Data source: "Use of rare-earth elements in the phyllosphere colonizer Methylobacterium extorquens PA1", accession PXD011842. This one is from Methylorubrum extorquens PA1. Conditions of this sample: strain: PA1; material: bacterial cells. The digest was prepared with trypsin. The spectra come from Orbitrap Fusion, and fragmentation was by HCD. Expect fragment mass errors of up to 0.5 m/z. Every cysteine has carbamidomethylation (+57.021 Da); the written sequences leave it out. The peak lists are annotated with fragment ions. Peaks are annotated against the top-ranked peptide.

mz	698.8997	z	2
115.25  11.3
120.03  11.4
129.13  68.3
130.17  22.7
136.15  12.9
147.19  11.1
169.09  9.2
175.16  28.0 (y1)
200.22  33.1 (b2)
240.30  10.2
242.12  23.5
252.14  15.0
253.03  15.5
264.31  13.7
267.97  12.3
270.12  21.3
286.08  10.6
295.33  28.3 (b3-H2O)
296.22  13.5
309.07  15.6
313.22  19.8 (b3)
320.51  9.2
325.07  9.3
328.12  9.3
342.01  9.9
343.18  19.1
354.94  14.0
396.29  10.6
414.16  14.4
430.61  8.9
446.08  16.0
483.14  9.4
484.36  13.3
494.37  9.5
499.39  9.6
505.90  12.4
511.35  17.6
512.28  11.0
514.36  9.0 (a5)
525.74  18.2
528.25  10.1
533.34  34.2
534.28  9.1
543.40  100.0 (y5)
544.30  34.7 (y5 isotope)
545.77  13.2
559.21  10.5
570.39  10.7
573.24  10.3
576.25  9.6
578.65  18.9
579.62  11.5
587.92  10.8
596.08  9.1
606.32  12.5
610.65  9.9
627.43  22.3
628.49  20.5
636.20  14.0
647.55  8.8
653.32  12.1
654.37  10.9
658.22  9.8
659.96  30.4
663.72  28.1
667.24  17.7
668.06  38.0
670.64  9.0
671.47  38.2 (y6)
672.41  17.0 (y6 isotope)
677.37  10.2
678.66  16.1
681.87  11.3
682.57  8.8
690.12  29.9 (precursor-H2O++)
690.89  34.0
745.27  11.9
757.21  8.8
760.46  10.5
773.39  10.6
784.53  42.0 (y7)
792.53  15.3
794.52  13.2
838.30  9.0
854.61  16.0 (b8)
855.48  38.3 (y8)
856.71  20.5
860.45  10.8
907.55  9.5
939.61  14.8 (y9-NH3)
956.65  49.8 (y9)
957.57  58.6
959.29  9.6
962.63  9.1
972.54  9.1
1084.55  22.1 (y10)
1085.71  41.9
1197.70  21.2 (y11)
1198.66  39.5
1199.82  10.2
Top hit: AKLQTALQPGVDR - confident
PTMs: none | Chemical formula: C60H105N19O19 | Theoretical neutral mass: 1395.7834 Da | Precursor mass error: +1.0 ppm | Share of listed intensity explained: 29% | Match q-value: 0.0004 | Stretches of unproven order: A1-K2, P9-D12